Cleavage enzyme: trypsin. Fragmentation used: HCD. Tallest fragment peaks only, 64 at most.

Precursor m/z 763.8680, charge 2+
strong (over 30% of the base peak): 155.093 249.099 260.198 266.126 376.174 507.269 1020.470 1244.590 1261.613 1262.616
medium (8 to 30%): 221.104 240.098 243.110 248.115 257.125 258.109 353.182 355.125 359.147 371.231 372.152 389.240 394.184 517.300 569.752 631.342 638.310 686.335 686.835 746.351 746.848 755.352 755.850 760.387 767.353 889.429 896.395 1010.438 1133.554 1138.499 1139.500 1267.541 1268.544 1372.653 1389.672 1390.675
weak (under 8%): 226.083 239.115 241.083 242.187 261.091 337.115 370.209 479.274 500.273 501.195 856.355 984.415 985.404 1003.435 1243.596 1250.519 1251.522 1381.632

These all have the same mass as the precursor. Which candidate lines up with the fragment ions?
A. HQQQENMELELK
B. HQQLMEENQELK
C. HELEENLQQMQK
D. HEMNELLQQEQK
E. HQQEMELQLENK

(B)
Counting the matched b and y ions gives 10 for A, 20 for B, 1 for C, 1 for D and 7 for E.

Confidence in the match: 99%
Peak assignments:
int QE-H2O	240.098
y2-H2O	242.187
int NQ	243.110
b2-H2O	248.115
b2-NH3	249.099
int QQ	257.125
int QE	258.109
y2	260.198
int ME	261.091
b2	266.126
int QQL	370.209
y3-H2O	371.231
int ENQ	372.152
b3-H2O	376.174
y3	389.240
b3	394.184
a4	479.274
y4-NH3	500.273
int EENQ	501.195
b4	507.269
y4	517.300
b9++	569.752
y5	631.342
b5	638.310
y11-H2O++	686.335
y11-H2O++ M+1	686.835
precursor-NH3++	755.352
precursor-NH3++ M+1	755.850
y6	760.387
b6	767.353
y7	889.429
b7	896.395
y8-NH3	1003.435
b8	1010.438
y8	1020.470
y9	1133.554
b9	1138.499
b9 M+1	1139.500
y10-H2O	1243.596
y10-NH3	1244.590
b10-NH3	1250.519
b10-NH3 M+1	1251.522
y10	1261.613
y10 M+1	1262.616
b10	1267.541
b10 M+1	1268.544
y11-NH3	1372.653
y11	1389.672
y11 M+1	1390.675